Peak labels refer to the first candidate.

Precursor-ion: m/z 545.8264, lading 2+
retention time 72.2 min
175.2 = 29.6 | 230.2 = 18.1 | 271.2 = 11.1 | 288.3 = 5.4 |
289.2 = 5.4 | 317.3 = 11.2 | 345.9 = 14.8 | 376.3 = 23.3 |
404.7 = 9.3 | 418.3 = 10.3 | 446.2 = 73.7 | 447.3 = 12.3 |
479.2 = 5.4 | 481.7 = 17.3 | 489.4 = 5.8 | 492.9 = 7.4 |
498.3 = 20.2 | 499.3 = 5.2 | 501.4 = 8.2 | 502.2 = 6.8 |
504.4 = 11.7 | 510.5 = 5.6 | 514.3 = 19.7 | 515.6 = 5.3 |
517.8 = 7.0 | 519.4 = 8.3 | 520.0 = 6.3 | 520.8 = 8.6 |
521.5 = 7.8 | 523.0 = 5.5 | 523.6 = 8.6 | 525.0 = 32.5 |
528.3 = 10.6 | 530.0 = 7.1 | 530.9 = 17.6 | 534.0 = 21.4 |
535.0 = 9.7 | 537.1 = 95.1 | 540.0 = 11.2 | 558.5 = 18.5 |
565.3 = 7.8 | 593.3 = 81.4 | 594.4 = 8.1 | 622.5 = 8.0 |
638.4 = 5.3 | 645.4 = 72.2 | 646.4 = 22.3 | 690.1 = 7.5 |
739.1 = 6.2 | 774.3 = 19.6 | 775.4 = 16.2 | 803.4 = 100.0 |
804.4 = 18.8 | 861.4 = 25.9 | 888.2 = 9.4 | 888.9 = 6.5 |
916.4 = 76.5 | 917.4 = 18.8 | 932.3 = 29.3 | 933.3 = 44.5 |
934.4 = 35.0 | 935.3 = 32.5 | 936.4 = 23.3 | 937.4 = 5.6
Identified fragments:
175.2 y1+
288.3 y2+
498.3 y4+
645.4 y5+
774.3 y6+
317.3 b1+
446.2 b2+
593.3 b3+
803.4 b5+
271.2 y2-NH3+
289.2 a1+
418.3 a2+
565.3 a3+
537.1 parent-H2O++
447.3 b2+ iso1
499.3 y4+ iso1
594.4 b3+ iso1
646.4 y5+ iso1
804.4 b5+ iso1
Candidate: [+229.1629]-SEFPLLR
Confidence in the match: 98%
Modifications: a TMT 6/10/11-plex tag on the N-terminus
Theoretical neutral mass: 1089.6385 Da
Explained intensity: 47%
Bond coverage: 5 of 6
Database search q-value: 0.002
From protein: Protein DOP1B (DOP1B, Q9Y3R5)
Protein's organism: Homo sapiens
Order not fixed by the main ion series: P4-L5

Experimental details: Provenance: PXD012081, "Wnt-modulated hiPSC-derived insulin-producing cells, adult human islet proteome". Species: Homo sapiens. Experimental condition: run type: fraction series; material: hiPSC-derived pancreatic endocrine cells and adult pancreatic islets (mixed in TMT pool); extract: basic pH reversed-phase peptide fraction. The digesting enzyme was trypsin. Acquisition: CID on Orbitrap Fusion. Fragments were measured at unit resolution, so match them within 0.5 m/z.